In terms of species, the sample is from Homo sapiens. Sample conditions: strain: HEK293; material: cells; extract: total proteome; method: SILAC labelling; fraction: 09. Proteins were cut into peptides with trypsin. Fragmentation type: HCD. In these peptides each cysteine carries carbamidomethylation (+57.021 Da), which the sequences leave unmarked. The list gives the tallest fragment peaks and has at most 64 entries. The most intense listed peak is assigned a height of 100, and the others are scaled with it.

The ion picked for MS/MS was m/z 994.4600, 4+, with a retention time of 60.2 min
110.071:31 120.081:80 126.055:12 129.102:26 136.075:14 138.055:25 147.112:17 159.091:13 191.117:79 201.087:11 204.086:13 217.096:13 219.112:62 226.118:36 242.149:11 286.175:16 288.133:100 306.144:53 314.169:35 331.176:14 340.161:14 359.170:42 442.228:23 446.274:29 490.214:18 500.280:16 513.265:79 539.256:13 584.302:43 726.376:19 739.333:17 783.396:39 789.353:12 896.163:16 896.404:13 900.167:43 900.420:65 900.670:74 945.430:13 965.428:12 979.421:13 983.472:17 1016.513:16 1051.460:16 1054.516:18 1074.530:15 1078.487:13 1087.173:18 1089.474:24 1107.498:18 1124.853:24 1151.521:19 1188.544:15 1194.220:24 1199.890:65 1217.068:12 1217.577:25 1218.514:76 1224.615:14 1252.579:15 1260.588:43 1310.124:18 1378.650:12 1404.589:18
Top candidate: AFSAPQNSESQAHVSGGGDDSSRPTVWYHETLEWLK via the M+1 peak, probability 70%; else AFSAPQN(deam)SESQAHVSGGGDDSSRPTVWYHETLEWLK, probability 10%; else AFSAPQ(deam)NSESQAHVSGGGDDSSRPTVWYHETLEWLK, probability 5%; else AFSAPQNSESQ(deam)AHVSGGGDDSSRPTVWYHETLEWLK, probability 5%
From protein: DNA mismatch repair protein Msh6 (MSH6, P52701)
Neutral mass: 3973.811 Da (M+1 peak)
Fragment ions for the leading candidate:
288.133: b3-H2O+
120.081: imm. F
191.117: a2+
1199.890: y32+++
219.112: b2+
306.144: b3+
1260.588: y22++
359.170: b4-H2O+
226.118: PQ internal
110.071: imm. H
446.274: y3+
129.102: y1-H2O+
1217.577: y21++ iso1
1124.853: y30+++
1310.124: y23++
147.112: y1+
1016.513: y16++
1252.579: y34+++
136.075: imm. Y
340.161: PQN internal
159.091: imm. W
1378.650: y24++
1217.068: y21++